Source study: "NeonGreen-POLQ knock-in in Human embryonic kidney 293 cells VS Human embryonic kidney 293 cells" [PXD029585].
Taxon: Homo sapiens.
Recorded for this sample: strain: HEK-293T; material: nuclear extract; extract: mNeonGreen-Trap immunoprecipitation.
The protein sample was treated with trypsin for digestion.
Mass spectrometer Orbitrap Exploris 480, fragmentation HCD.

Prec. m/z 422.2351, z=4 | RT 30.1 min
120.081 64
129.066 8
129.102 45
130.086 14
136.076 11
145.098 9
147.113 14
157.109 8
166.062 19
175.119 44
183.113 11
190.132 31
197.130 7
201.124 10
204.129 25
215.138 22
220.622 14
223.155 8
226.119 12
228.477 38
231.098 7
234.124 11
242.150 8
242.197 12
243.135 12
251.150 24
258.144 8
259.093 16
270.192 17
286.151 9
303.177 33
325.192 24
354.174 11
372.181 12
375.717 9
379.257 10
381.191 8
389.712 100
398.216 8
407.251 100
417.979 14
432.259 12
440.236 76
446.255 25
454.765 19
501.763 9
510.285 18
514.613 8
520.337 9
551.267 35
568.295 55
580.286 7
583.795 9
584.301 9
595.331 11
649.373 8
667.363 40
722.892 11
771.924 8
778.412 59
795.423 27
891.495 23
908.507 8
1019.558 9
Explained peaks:
y1 +R: 175.119
y2 +Q: 303.177
y3 +H: 440.236
y3^2: 220.622
y4 +Q: 568.295
y5 +V: 667.363
y6 +Q: 795.423
y6^2: 398.216
y7 +I: 908.507
y9^2 +EE: 583.795
b2 +RI: 270.192
b3 +H: 407.251
b3^2: 204.129
b4 +L: 520.337
b5 +E: 649.373
b5^2: 325.192
b6 +E: 778.412
b6^2: 389.712
b7 +I: 891.495
b7^2: 446.255
b8 +Q: 1019.558
b8^2: 510.285
y1-H2O: 157.109
y2-NH3: 286.151
y4-NH3: 551.267
a2: 242.197
a3: 379.257
precursor-NH3^4: 417.979
internal-LE-CO: 215.138
internal-IH-CO: 223.155
internal-EE-CO: 231.098
internal-IQ: 242.150
internal-LE: 243.135
internal-IH: 251.150
internal-EE: 259.093
y9^2 iso1: 584.301
ID: RIHLEEIQVQHQR, probability 99%
Mass error: -0.5 ppm
Cleavages seen: 11 of 12
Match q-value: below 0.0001
Source protein: Coiled-coil domain-containing protein 77 (CCDC77, Q9BR77)
Residues: 251-263
Taxon: Homo sapiens
Measured neutral mass: 1684.911 Da
Order taken from the database: R1-I2